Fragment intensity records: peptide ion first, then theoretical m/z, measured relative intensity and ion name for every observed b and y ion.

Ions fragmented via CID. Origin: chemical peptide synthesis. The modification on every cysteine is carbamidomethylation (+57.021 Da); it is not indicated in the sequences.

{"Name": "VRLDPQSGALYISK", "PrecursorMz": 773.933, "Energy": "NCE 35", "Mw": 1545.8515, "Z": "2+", "mz_array": [234.145, 256.177, 347.229, 369.261, 462.749, 484.288, 510.292, 519.291, 600.822, 623.376, 657.364, 694.413, 700.880, 709.399, 751.435, 796.431, 838.467, 924.490, 1037.574, 1063.578, 1178.605, 1200.637, 1291.689, 1313.721, 1400.753], "intensity_array": [40, 30, 60, 20, 60, 909, 80, 50, 120, 30, 40, 20, 50, 50, 50, 20, 30, 110, 240, 999, 20, 260, 40, 250, 70], "label": ["y2", "b2", "y3", "b3", "b9²⁺", "b4", "y4", "b10²⁺", "b11²⁺", "y5", "b12²⁺", "y6", "b13²⁺", "b6", "y7", "b7", "y8", "b9", "b10", "y10", "y11", "b11", "y12", "b12", "b13"]}

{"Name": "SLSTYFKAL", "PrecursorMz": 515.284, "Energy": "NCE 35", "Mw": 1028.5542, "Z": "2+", "mz_array": [201.123, 203.139, 288.155, 331.234, 371.710, 389.203, 414.219, 415.226, 449.737, 471.768, 478.302, 552.266, 641.366, 699.335, 742.413, 827.430, 829.445, 898.467], "intensity_array": [280, 90, 80, 100, 20, 20, 20, 130, 120, 10, 340, 80, 250, 70, 200, 150, 999, 280], "label": ["b2", "y2", "b3", "y3", "y6²⁺", "b4", "b7²⁺", "y7²⁺", "b8²⁺", "y8²⁺", "y4", "b5", "y5", "b6", "y6", "b7", "y7", "b8"]}

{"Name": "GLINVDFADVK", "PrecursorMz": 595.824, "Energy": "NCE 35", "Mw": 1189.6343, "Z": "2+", "mz_array": [246.181, 284.197, 361.208, 397.208, 398.240, 432.245, 454.230, 497.308, 510.772, 567.314, 579.314, 612.335, 694.341, 759.404, 793.409, 830.441, 907.452, 945.468, 1020.536, 1044.536], "intensity_array": [86, 121, 121, 17, 69, 103, 52, 344, 827, 758, 224, 34, 999, 69, 344, 103, 740, 86, 155, 86], "label": ["y2", "b3", "y3", "y7²⁺", "b4", "y4", "y8²⁺", "b5", "y9²⁺", "y10²⁺", "y5", "b6", "y6", "b7", "y7", "b8", "y8", "b9", "y9", "b10"]}

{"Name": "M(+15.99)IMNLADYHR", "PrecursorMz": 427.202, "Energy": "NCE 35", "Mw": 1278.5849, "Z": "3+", "mz_array": [238.124, 261.127, 295.638, 312.178, 331.156, 387.698, 392.167, 444.720, 475.241, 506.210, 510.240, 566.782, 590.268, 619.294, 661.305, 805.358], "intensity_array": [318, 91, 136, 91, 136, 91, 45, 182, 91, 91, 999, 227, 454, 272, 91, 45], "label": ["y3²⁺", "b2", "y4²⁺", "y2", "y5²⁺", "y6²⁺", "b3", "y7²⁺", "y3", "b4", "y8²⁺", "y9²⁺", "y4", "b5", "y5", "b7"]}

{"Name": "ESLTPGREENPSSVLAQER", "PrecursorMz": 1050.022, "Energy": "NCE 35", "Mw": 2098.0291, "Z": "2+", "mz_array": [503.257, 616.341, 715.410, 741.389, 742.355, 786.392, 802.442, 834.919, 870.432, 885.442, 889.474, 941.984, 985.500, 986.527, 999.474, 1100.569, 1113.517, 1229.612, 1358.655, 1384.634, 1483.702, 1596.786, 1667.823, 1668.830, 1795.882, 1924.925], "intensity_array": [95, 95, 71, 71, 24, 24, 48, 285, 95, 95, 48, 71, 999, 642, 285, 476, 143, 143, 143, 24, 71, 71, 48, 48, 24, 143], "label": ["y4", "y5", "y6", "b7", "b14²⁺", "y14²⁺", "y7", "y15²⁺", "b8", "y16²⁺", "y8", "y17²⁺", "y18²⁺", "y9", "b9", "y10", "b10", "y11", "y12", "b13", "b14", "b15", "b16", "y15", "b17", "b18"]}

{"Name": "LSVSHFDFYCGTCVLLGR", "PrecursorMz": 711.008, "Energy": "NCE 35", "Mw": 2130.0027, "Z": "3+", "mz_array": [232.140, 300.192, 345.224, 359.207, 387.224, 409.731, 438.242, 458.309, 467.227, 518.257, 524.283, 548.759, 557.377, 599.789, 628.774, 657.285, 671.351, 673.323, 717.408, 730.837, 786.378, 787.824, 804.371, 818.455, 837.358, 872.900, 875.477, 893.900, 916.416, 933.446, 950.442, 965.951, 978.953, 1009.467, 1035.507, 1096.510, 1198.571, 1256.541, 1313.562, 1414.610], "intensity_array": [290, 10, 360, 70, 10, 70, 60, 579, 20, 230, 40, 100, 470, 230, 300, 70, 40, 150, 260, 20, 100, 170, 30, 130, 430, 20, 549, 729, 80, 270, 999, 90, 50, 30, 210, 360, 20, 110, 20, 30], "label": ["y2", "b3", "y3", "y6²⁺", "b4", "y7²⁺", "y8²⁺", "y4", "b8²⁺", "y9²⁺", "b5", "b9²⁺", "y5", "y10²⁺", "b10²⁺", "b11²⁺", "b6", "y11²⁺", "y6", "y12²⁺", "b7", "b13²⁺", "y13²⁺", "y7", "b14²⁺", "y14²⁺", "y8", "b15²⁺", "y15²⁺", "b8", "b16²⁺", "y16²⁺", "b17²⁺", "y17²⁺", "y9", "b9", "y10", "b10", "b11", "b12"]}

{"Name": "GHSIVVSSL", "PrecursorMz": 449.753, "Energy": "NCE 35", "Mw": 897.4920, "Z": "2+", "mz_array": [132.102, 219.134, 297.174, 306.166, 340.690, 384.206, 395.204, 405.234, 421.243, 494.272, 504.303, 593.341, 680.373, 767.405], "intensity_array": [60, 280, 20, 539, 20, 210, 30, 230, 20, 330, 40, 999, 440, 390], "label": ["y1", "y2", "b6²⁺", "y3", "b7²⁺", "b8²⁺", "b4", "y4", "y8²⁺", "b5", "y5", "b6", "b7", "b8"]}

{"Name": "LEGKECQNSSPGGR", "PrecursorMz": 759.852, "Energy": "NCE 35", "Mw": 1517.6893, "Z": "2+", "mz_array": [232.140, 243.134, 300.155, 386.215, 428.250, 473.247, 481.709, 557.293, 560.279, 610.278, 638.789, 672.796, 674.322, 703.310, 717.324, 802.380, 845.382, 959.425, 962.411, 1046.457, 1091.453, 1133.489, 1276.570, 1344.585], "intensity_array": [10, 20, 20, 380, 40, 160, 20, 140, 170, 60, 999, 10, 220, 110, 70, 100, 70, 60, 330, 50, 360, 130, 80, 20], "label": ["y2", "b2", "b3", "y4", "b4", "y5", "y9²⁺", "b5", "y6", "y11²⁺", "y12²⁺", "b13²⁺", "y7", "y13²⁺", "b6", "y8", "b7", "b8", "y9", "b9", "y10", "b10", "y12", "b13"]}

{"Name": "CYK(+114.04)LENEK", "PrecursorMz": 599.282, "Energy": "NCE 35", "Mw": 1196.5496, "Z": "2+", "mz_array": [260.124, 276.155, 324.101, 340.165, 390.198, 437.735, 519.241, 526.229, 566.239, 632.325, 679.323, 808.366, 874.463, 922.409, 1037.526, 1051.451], "intensity_array": [20, 110, 150, 40, 529, 210, 699, 80, 859, 999, 190, 190, 639, 40, 50, 90], "label": ["y4²⁺", "y2", "b2", "b4²⁺", "y3", "y6²⁺", "y4", "b7²⁺", "b3", "y5", "b4", "b5", "y6", "b6", "y7", "b7"]}

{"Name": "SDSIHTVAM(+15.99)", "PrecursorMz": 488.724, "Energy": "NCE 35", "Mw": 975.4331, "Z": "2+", "mz_array": [166.053, 203.066, 237.090, 290.098, 336.159, 387.694, 403.182, 406.201, 437.206, 445.208, 540.241, 574.265, 641.289, 687.349, 740.357, 774.381, 811.394], "intensity_array": [579, 130, 519, 40, 30, 180, 20, 340, 120, 20, 90, 140, 40, 60, 529, 300, 999], "label": ["y1", "b2", "y2", "b3", "y3", "y7²⁺", "b4", "b8²⁺", "y4", "y8²⁺", "b5", "y5", "b6", "y6", "b7", "y7", "b8"]}

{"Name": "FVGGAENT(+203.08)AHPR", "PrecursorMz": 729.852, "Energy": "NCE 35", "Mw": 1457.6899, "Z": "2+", "mz_array": [247.144, 272.172, 304.166, 361.187, 409.231, 432.224, 480.268, 549.762, 561.267, 578.273, 606.784, 642.796, 656.318, 675.310, 784.395, 898.438, 1027.480, 1050.474, 1098.517, 1155.539, 1187.533, 1212.560], "intensity_array": [70, 999, 20, 20, 460, 110, 190, 20, 110, 60, 719, 30, 70, 40, 60, 260, 180, 20, 50, 30, 440, 200], "label": ["b2", "y2", "b3", "b4", "y3", "b5", "y4", "y8²⁺", "b6", "y9²⁺", "y10²⁺", "b11²⁺", "y11²⁺", "b7", "y5", "y6", "y7", "b9", "y8", "y9", "b10", "y10"]}

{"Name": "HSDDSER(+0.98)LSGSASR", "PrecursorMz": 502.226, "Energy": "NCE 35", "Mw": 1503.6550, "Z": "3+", "mz_array": [175.119, 225.098, 228.080, 262.151, 271.596, 282.640, 333.188, 336.117, 339.182, 414.660, 417.725, 420.220, 455.152, 471.202, 477.242, 482.246, 514.718, 525.762, 542.184, 543.228, 564.274, 586.744, 622.263, 665.779, 671.227, 677.358, 684.305, 828.312, 834.443, 941.396], "intensity_array": [30, 10, 20, 40, 10, 50, 60, 40, 80, 230, 30, 80, 40, 999, 440, 230, 290, 40, 40, 30, 420, 60, 50, 30, 140, 130, 40, 110, 20, 20], "label": ["y1", "b2", "b4²⁺", "y2", "b5²⁺", "y6²⁺", "y3", "b6²⁺", "y7²⁺", "b7²⁺", "y8²⁺", "y4", "b4", "b8²⁺", "y5", "y9²⁺", "b9²⁺", "y10²⁺", "b5", "b10²⁺", "y6", "b11²⁺", "b12²⁺", "b13²⁺", "b6", "y7", "y13²⁺", "b7", "y8", "b8"]}

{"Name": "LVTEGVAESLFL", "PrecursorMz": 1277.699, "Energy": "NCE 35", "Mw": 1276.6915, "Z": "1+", "mz_array": [479.286, 599.340, 670.377, 679.366, 799.420, 886.452, 964.499, 999.536, 1065.546, 1146.604, 1164.615], "intensity_array": [20, 50, 61, 20, 242, 172, 50, 575, 111, 999, 20], "label": ["y4", "b6", "b7", "y6", "b8", "b9", "y9", "b10", "y10", "b11", "y11"]}

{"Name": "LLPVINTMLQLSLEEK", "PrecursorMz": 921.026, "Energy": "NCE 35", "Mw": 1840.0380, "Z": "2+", "mz_array": [324.228, 423.297, 518.282, 536.381, 605.314, 650.424, 653.340, 709.882, 718.398, 751.471, 759.416, 807.942, 846.457, 864.484, 882.512, 959.541, 995.596, 1090.581, 1123.654, 1191.629, 1236.738, 1305.672, 1323.771, 1418.756, 1565.897, 1614.877, 1694.940], "intensity_array": [20, 20, 40, 30, 80, 10, 20, 20, 80, 20, 10, 999, 60, 30, 40, 70, 30, 40, 50, 50, 60, 130, 40, 60, 20, 40, 20], "label": ["b3", "b4", "y4", "b5", "y5", "b6", "y11²⁺", "y12²⁺", "y6", "b7", "y13²⁺", "y14²⁺", "y7", "y15²⁺", "b8", "y8", "b9", "y9", "b10", "y10", "b11", "y11", "b12", "y12", "b14", "y14", "b15"]}